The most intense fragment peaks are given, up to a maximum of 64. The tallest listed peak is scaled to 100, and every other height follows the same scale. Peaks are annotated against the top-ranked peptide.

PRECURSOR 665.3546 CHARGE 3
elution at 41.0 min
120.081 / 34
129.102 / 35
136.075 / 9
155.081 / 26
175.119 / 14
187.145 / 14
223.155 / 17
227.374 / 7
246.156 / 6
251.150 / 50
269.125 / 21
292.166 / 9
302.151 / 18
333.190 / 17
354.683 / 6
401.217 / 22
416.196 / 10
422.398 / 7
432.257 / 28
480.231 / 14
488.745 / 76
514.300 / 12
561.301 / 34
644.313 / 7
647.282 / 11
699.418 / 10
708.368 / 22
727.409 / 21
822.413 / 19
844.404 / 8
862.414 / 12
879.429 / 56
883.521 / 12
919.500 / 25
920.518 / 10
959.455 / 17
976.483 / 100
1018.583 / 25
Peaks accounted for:
y1: 175.119
y2: 246.156
y3: 333.190
y4: 432.257
y5: 561.301
y6: 708.368
y6(2+): 354.683
y7: 822.413
y8: 879.429
y9: 976.483
y9(2+): 488.745
b2: 292.166
b9: 919.500
b10: 1018.583
y8-17: 862.414
y9-17: 959.455
y9-17(2+): 480.231
internal PG: 155.081
internal PGN: 269.125
internal PGF: 302.151
internal PGFV: 401.217
internal PGNF: 416.196
internal PGFVI: 514.300
imm. F: 120.081
imm. Y: 136.075
Best hit: YKPGFVIGGVPGNFEVSAR
Confidence in the match: very strong, 98%
Formula: C93H140N24O25 | Calculated monoisotopic mass: 1993.0421 Da | Intensity explained: 75% | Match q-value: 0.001 | Precursor neutral mass: 1993.042 Da | Termini: one end was not made by the enzyme

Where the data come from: The study covers Escherichia coli and Saccharomyces cerevisiae. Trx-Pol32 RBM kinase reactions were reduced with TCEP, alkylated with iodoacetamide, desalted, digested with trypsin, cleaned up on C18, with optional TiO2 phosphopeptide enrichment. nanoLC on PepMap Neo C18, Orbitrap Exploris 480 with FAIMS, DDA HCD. enzyme=trypsin. The mass spectrometer used was Orbitrap Exploris 480, with HCD as the fragmentation method.